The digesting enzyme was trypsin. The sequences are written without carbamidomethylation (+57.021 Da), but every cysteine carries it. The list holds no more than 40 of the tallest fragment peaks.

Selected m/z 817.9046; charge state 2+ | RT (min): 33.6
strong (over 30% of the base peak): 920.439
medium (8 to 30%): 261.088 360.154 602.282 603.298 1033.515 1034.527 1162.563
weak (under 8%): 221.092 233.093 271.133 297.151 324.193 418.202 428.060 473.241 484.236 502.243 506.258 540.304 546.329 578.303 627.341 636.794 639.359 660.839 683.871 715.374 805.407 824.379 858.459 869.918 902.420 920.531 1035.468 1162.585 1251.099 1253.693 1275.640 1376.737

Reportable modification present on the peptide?
None to report.

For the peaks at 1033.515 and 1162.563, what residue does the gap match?
That is a gap of 129.048, so it matches glutamate (E) (residue mass 129.043).

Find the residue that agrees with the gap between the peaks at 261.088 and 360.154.
gap=99.066; residue=valine (V); residue mass=99.068

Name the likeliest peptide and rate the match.
MEVIELPGYTPEEK [very strong, 99%]

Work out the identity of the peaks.
221.092 = int GY, 233.093 = a(2), 261.088 = b(2), 360.154 = b(3), 473.241 = b(4), 484.236 = y(4)-18, 502.243 = y(4), 602.282 = b(5), 603.298 = y(5), 715.374 = b(6), 902.420 = y(8)-18, 920.439 = y(8), 1033.515 = y(9), 1034.527 = y(9) M+1, 1162.563 = y(10), 1275.640 = y(11)

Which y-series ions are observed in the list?
y4, y5, y8, y9, y10 and y11.

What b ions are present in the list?
b2, b3, b4, b5 and b6.

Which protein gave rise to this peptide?
Lon protease homolog 2, peroxisomal (LOC104217140, A0A1U7VC41, Nicotiana sylvestris), residues 539 to 552 (other genes whose proteins hold it: 1).